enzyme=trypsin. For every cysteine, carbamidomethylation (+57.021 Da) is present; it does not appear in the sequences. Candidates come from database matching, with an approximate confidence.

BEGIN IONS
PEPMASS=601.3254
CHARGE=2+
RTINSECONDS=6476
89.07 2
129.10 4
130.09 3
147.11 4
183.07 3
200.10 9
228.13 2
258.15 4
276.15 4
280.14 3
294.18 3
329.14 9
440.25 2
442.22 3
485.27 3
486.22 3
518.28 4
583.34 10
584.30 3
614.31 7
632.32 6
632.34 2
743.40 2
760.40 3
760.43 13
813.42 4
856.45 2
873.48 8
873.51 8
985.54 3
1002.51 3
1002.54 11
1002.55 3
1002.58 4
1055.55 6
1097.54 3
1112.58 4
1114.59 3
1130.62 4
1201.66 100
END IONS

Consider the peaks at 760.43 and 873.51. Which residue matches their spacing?
Measured gap 113.08 versus residue mass 113.08: a match to leucine or isoleucine (L/I).

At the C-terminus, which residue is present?
K (lysine).

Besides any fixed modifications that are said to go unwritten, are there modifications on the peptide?
No modification to report.

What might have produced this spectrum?
AQEIKNELEK (99%)

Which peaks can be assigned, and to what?
760.43 -> y6 | 329.14 -> b3 | 200.10 -> b2 | 873.51 -> y7 | 614.31 -> y5-H2O | 632.32 -> y5 | 1055.55 -> b9 | 258.15 -> y2-H2O | 129.10 -> y1-H2O | 813.42 -> b7 | 518.28 -> y4 | 147.11 -> y1 | 276.15 -> y2 | 1112.58 -> y9-H2O | 1130.62 -> y9 | 442.22 -> b4 | 1002.55 -> y8 | 486.22 -> int. NELE | 743.40 -> y6-NH3

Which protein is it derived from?
DNA topoisomerase 1 (topA, P55991, Helicobacter pylori), residues 224 to 233.